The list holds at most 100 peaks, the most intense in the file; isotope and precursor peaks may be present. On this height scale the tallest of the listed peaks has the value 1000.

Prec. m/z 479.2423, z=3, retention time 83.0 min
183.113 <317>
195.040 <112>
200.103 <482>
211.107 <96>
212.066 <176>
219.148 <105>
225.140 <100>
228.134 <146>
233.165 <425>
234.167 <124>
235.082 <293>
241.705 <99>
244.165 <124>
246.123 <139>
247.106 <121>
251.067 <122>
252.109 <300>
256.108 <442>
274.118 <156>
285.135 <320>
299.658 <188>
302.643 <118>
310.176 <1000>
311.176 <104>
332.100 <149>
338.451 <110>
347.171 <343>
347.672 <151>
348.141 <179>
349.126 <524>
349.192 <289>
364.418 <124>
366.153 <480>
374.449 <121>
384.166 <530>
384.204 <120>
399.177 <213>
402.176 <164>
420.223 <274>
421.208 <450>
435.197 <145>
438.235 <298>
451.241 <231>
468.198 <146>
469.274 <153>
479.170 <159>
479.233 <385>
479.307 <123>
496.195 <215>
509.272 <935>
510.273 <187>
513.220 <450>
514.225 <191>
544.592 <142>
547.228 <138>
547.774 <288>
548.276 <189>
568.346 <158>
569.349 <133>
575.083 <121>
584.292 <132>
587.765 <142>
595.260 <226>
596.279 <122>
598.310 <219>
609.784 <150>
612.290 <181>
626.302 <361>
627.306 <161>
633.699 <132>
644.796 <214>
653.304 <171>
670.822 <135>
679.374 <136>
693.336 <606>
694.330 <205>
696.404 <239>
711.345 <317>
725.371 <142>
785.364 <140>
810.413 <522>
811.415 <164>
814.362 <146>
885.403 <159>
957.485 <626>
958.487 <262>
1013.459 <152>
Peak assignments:
y2: 310.176
y3: 438.235
y4: 509.272
y5: 711.345
y6: 810.413
y7: 957.485
y8^2: 547.774
b2: 228.134
b5: 626.302
b6: 725.371
y3-18: 420.223
y3-17: 421.208
y9-17^2: 596.279
y10-17^2: 653.304
b2-17: 211.107
a5: 598.310
int(NNH): 366.153
int(HFV): 384.204
int(NHF): 399.177
int(W(+15.99)AQ): 402.176
int(NNHF): 513.220
y2 M+1: 311.176
y4 M+1: 510.273
int(NNHF) M+1: 514.225
y8^2 M+1: 548.276
b5 M+1: 627.306
y6 M+1: 811.415
y7 M+1: 958.487
Assignment: LNNHFVW(+15.99)AQYK
Confidence: probable
Mods: oxidation on W7; Chemical formula: C68H94N18O17; Error: +0.4 ppm; Matched intensity: 42%; Backbone bonds with an ion: 8 of 10; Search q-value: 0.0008; Species: Chlorobaculum tepidum; Order not fixed by the main ion series: L1-N2, Y10-K11

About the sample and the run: The sample was sourced from Chlorobaculum tepidum TLS. Conditions of this sample: material: whole cell lysate; time: 20 hours post incubation. Proteins were cut into peptides with trypsin. MS2 fragmentation method: HCD.